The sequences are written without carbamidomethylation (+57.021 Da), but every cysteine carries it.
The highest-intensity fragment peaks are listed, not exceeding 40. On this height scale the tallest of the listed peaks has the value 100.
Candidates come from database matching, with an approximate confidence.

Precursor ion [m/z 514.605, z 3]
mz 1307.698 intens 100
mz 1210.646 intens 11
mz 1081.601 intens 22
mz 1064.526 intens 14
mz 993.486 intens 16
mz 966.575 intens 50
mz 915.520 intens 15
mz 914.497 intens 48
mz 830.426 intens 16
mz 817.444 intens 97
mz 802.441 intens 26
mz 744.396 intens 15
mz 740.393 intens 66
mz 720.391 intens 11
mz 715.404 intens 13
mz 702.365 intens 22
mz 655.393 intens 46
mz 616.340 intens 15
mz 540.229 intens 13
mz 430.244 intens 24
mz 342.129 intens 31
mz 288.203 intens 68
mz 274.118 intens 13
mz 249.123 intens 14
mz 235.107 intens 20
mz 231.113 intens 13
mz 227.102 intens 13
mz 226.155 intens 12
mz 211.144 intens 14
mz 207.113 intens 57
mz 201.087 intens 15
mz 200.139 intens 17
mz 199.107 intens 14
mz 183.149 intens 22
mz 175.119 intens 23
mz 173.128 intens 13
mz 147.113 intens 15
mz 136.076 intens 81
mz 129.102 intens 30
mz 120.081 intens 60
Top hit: YAPEDPTLPKPWK
Probability: 0.99
Other candidates: none close
Calculated monoisotopic mass: 1540.7926 Da
Explained intensity: 42%
Bond coverage: 7 of 12
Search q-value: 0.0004
Stretches of unproven order: Y1-A2, P6-L8, P9-K10, P11-W12
Ions assigned: [(147.113, "y1 +K"), (430.244, "y3 +PW"), (655.393, "y5 +PK"), (966.575, "y8 +PTL"), (1081.601, "y9 +D"), (1210.646, "y10 +E"), (1307.698, "y11 +P"), (235.107, "b2 +YA"), (129.102, "y1-H2O"), (207.113, "a2"), (342.129, "internal-PED"), (540.229, "internal-PEDPT"), (136.076, "immonium Y")]

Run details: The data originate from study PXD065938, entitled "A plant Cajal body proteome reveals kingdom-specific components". The origin of the sample is Nicotiana benthamiana. Experimental condition: material: leaf nuclear fractions and isolated Cajal bodies; extract: fluorescence-activated sorted nuclei and particles, crosslink reversed; method: label-free, Orbitrap Exploris 480, top20 HCD; pooled peak list. The protease used was trypsin. Note that fragments of known charge are reported as if singly charged.